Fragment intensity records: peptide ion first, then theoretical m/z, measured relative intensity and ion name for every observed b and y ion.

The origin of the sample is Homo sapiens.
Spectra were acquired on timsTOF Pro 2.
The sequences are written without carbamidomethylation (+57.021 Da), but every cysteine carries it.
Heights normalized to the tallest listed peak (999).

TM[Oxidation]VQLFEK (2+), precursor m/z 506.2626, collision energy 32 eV
249.090, 495 b2
348.159, 666 b3
423.224, 999 y3
536.308, 765 y4
736.370, 621 b6
763.435, 558 y6
910.470, 513 y7

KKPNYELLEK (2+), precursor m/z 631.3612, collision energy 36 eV
257.197, 999 b2
389.239, 732 y3
631.356, 957 b5
631.366, 760 y5
760.399, 915 b6
794.429, 746 y6
908.472, 338 y7
986.567, 127 b8
1005.525, 999 y8
1115.609, 619 b9
1133.620, 436 y9

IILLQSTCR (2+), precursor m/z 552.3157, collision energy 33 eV
340.259, 708 b3
453.344, 446 b4
651.288, 999 y5
764.372, 320 y6
877.456, 718 y7
990.540, 553 y8

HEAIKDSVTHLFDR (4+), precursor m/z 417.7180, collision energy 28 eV
267.109, 61 b2
290.146, 425 y2
338.146, 614 b3
344.182, 540 y5(2+)
394.706, 398 y6(2+)
437.214, 466 y3
451.230, 506 b4
491.254, 540 b9(2+)
545.270, 540 y9(2+)
550.298, 459 y4
559.783, 999 b10(2+)
687.357, 419 y5
694.352, 344 b6
781.384, 317 b7
788.405, 95 y6
887.473, 635 y7
974.505, 310 y8
981.500, 412 b9
1089.532, 506 y9

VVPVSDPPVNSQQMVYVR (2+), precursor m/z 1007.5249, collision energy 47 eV
437.251, 999 y3
482.297, 446 b5
694.377, 535 b7
923.477, 205 y7
1320.673, 348 y11
1417.726, 714 y12
1478.731, 366 b14
1619.785, 473 y14

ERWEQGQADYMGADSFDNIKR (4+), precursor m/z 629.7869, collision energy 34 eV
393.680, 757 b6(2+)
416.298, 428 y3
472.230, 157 b3
530.341, 457 y4
561.781, 542 y10(2+)
601.273, 685 b4
627.301, 557 y11(2+)
645.368, 428 y5
729.331, 421 b5
766.346, 407 y13(2+)
786.353, 150 b6
792.436, 457 y6
801.865, 999 y14(2+)
879.468, 385 y7
914.411, 364 b7
994.495, 478 y8
1100.476, 307 b9
1122.554, 93 y10
1263.539, 435 b10

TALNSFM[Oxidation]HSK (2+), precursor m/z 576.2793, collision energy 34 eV
518.239, 707 y4
665.308, 962 y5
752.340, 646 y6
781.355, 658 b7
866.383, 512 y7
979.467, 999 y8
1050.504, 840 y9

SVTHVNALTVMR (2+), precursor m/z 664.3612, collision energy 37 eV
306.159, 212 y2
405.228, 173 y3
425.214, 357 b4
524.283, 748 b5
619.360, 441 y5
638.326, 307 b6
690.397, 123 y6
709.363, 279 b7
804.440, 999 y7
822.447, 580 b8
903.508, 240 y8
1040.567, 307 y9
1141.615, 285 y10

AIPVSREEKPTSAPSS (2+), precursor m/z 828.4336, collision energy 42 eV
290.135, 999 y3
448.204, 868 y5
646.304, 523 y7
753.425, 775 b7
774.399, 467 y8
882.468, 476 b8
903.442, 93 y9
1010.563, 551 b9
1208.663, 514 b11
1275.618, 476 y12
1366.733, 439 b13
1471.739, 467 y14

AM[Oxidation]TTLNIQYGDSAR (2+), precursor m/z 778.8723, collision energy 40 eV
246.156, 708 y2
320.127, 448 b3
333.188, 700 y3
421.175, 299 b4
448.215, 684 y4
505.237, 606 y5
534.259, 157 b5
648.302, 795 b6
668.300, 952 y6
761.386, 732 b7
796.358, 999 y7
889.445, 677 b8
909.442, 795 y8
1023.485, 763 y9
1052.508, 448 b9
1136.569, 354 y10
1237.617, 818 y11
1338.665, 79 y12